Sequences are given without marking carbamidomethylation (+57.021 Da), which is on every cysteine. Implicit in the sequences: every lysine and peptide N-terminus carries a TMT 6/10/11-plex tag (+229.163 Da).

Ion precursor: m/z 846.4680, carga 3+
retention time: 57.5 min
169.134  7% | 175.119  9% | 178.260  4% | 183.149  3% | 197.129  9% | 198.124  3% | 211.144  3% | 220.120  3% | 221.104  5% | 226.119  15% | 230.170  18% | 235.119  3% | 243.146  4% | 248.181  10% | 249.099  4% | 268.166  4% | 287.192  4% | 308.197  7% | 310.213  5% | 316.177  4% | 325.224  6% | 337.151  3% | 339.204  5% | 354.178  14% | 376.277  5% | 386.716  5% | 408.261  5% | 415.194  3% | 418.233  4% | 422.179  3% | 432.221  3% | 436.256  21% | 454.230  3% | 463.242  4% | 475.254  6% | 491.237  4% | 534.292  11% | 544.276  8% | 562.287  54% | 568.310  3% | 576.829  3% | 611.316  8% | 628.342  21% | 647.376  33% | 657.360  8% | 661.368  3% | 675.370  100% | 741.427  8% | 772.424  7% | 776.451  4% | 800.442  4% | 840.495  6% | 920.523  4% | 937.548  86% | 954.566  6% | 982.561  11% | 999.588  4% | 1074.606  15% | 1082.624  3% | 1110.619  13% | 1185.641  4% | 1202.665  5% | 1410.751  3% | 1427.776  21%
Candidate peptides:
1) GMGSLPPLQPQQHPVLPVAGER (99%)
Formula: C110[13C]4H186N31[15N]O31S
Theoretical neutral mass: 2536.3787 Da
Bond coverage: 16 of 21
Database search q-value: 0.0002
Order not shown by the fragments: P7-L8, P10-Q11, P17-V18, A19-E21
Ion assignments:
- y1, 175.119
- y4, 432.221
- y6, 628.342
- y7, 741.427
- y8, 840.495
- y9, 937.548
- y10, 1074.606
- y11, 1202.665
- y13, 1427.776
- b1, 287.192
- b2, 418.233
- b3, 475.254
- b4, 562.287
- b5, 675.370
- b6, 772.424
- b8, 982.561
- b9, 1110.619
- y4-NH3, 415.194
- y6-NH3, 611.316
- y9-NH3, 920.523
- y11-NH3, 1185.641
- y13-NH3, 1410.751
- b4-H2O, 544.276
- b5-H2O, 657.360
- a4, 534.292
- a5, 647.376
- a8, 954.566
- a9, 1082.624
- int(PV-CO), 169.134
- int(LP-CO), 183.149
- int(PV), 197.129
- int(QP-CO), 198.124
- int(LP), 211.144
- int(QP), 226.119
- int(HP), 235.119
- int(PVA), 268.166
- int(LPP), 308.197
- int(PVL), 310.213
- int(PLQ), 339.204
- int(QPQ), 354.178
- int(PPLQ), 436.256
- int(PVAGE), 454.230
- int(PQQH), 491.237
- int(PPLQPQ), 661.368
- intact tag, 230.170

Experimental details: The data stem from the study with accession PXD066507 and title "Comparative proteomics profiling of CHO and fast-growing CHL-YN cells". Source organism: Cricetulus griseus. Recorded for this sample: tmt channels: CHO-K1-IgG cells, CHL-YN-IgG cells, lung tissue (triplicates); fraction: 12. Digested with trypsin. Fragmentation was carried out by HCD, with Orbitrap Fusion Lumos as the instrument.